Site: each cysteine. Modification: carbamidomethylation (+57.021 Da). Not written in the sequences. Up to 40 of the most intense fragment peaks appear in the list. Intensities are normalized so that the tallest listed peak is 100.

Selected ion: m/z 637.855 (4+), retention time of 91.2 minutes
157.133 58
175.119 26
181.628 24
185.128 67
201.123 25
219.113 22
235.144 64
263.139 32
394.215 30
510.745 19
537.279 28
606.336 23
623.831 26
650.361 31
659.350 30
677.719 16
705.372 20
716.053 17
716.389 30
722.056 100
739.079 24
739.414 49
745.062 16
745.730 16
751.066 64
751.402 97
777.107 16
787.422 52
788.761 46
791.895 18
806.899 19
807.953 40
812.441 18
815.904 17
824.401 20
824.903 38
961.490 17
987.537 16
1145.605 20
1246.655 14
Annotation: y(1) +R 175.119 | y(4) +FNT 537.279 | y(5) +L 650.361 | y(6) +H 787.422 | y(6)++ 394.215 | y(8) +SI 987.537 | y(10) +GT 1145.605 | y(11) +T 1246.655 | y(11)++ 623.831 | y(12)++ +A 659.350 | y(15)++ +LAL 807.953 | y(20)+++ 722.056 | y(21)+++ +S 751.066 | y(22)+++ +L 788.761 | y(23)+++ +A 812.441 | b(2) +LA 185.128 | a(2) 157.133 | internal LS 201.123 | y(21)+++ iso1 751.402
Top hit: LALSPDTHVLALATGTSIHLFNTR
Conf.: 0.99
Intensity explained: 60%
Backbone bonds with an ion: 13 of 23
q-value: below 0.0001
Neutral mass: 2547.391 Da

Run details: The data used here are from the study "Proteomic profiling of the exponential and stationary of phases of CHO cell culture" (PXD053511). The origin of the sample is Cricetulus griseus. The sample: strain: CHO-K1GS (non-antibody producing); material: cell pellet; medium: CD FortiCHO with 4 mM L-glutamine; treatment: cycloheximide before harvest; dose: 100 µg/ml for 5 min; time: 96 h (exponential phase). The sample was digested using trypsin. The peptide ions were fragmented by HCD; the mass spectrometer was Orbitrap Eclipse.